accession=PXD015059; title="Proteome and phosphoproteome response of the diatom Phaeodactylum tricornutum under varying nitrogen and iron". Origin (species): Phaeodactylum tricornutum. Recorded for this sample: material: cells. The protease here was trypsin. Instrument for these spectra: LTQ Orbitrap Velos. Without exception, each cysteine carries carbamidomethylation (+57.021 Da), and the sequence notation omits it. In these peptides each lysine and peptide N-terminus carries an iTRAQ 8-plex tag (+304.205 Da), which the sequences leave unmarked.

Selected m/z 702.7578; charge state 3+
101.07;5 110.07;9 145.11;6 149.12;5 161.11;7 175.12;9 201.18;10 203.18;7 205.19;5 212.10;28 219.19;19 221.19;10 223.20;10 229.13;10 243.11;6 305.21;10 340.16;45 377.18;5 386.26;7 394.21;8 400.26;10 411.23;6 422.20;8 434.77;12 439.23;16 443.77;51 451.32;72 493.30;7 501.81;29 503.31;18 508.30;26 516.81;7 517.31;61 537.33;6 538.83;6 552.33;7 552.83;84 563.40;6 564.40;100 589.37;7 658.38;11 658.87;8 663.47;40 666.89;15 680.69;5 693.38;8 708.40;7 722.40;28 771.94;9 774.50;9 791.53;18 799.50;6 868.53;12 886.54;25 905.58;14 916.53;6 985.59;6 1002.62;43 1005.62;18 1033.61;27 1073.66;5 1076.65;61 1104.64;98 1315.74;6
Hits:
1. RGAPLSFAPNQVIK - confident
Modifications: only the fixed ones
Intensity explained: 81%
Backbone bonds with an ion: 10 of 13
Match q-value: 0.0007
Precursor neutral mass: 2105.252 Da
Peak annotations: 564.40 y2+, 1104.64 b8+, 552.83 b8++, 451.32 y1+, 1076.65 a8+, 517.31 b7++, 443.77 b6++, 340.16 internal PNQ, 1002.62 y6+, 663.47 y3+, 501.81 y6++, 212.10 internal PN, 722.40 b11++, 1033.61 b7+, 508.30 b7-H2O++, 886.54 b6+, 791.53 y4+, 1005.62 a7+, 439.23 internal PNQV, 905.58 y5+, 434.77 b6-H2O++, 868.53 b6-H2O+, 658.38 b10++, 400.26 b5++, 305.21 intact tag, 774.50 y4-NH3+, 771.94 b12++, 493.30 y6-NH3++, 589.37 b3+, 985.59 y6-NH3+, 243.11 internal NQ, 1315.74 b10+, 537.33 y7++, 799.50 b5+, 101.07 imm. Q, 1073.66 y7+